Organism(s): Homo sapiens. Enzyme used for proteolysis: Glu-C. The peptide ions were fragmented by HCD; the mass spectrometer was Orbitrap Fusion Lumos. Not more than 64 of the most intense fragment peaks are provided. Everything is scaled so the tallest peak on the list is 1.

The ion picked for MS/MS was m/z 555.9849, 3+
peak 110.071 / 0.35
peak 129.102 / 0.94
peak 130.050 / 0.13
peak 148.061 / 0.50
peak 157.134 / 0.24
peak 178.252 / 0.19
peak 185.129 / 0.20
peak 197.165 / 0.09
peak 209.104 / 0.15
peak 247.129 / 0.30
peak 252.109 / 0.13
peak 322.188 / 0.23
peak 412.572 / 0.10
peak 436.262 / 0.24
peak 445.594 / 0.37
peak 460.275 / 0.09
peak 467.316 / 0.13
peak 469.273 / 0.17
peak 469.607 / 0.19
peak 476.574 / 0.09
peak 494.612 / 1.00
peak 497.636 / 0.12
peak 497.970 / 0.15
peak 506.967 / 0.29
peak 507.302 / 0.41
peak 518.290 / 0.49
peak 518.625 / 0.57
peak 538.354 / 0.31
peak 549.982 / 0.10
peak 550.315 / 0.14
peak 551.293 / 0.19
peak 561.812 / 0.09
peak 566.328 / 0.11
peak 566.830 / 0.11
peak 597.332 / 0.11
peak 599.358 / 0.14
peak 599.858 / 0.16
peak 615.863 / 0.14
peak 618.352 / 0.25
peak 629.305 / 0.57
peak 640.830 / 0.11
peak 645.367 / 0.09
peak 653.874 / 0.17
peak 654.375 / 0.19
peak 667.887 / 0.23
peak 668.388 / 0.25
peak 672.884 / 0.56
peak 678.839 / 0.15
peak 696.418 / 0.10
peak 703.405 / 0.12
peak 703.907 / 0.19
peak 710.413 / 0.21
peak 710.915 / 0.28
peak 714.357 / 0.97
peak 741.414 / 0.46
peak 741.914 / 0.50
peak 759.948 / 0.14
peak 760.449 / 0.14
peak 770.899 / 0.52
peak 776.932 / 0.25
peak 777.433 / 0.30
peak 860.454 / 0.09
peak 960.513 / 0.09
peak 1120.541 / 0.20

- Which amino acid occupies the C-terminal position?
  E (glutamate).

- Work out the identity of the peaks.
  148.06 is y1+, 247.13 is y2+, 566.33 is y10++, 615.86 is y11++, 672.88 is y12++, 741.41 is y13++, 494.61 is y13+++, 776.93 is y14++, 518.29 is y14+++, 185.13 is b2+, 322.19 is b3+, 618.35 is b11++, 653.87 is b12++, 710.41 is b13++, 759.95 is b14++, 130.05 is y1-H2O+, 157.13 is a2+, 549.98 is precursor-H2O+++, 550.32 is precursor-NH3+++, 110.07 is H immonium, 518.63 is y14+++ M+1, 566.83 is y10++ M+1, 654.38 is b12++ M+1, 710.92 is b13++ M+1, 741.91 is y13++ M+1, 760.45 is b14++ M+1, 777.43 is y14++ M+1

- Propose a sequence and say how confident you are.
  IAHNVSSKNRKAIVE
Certainty: 0.99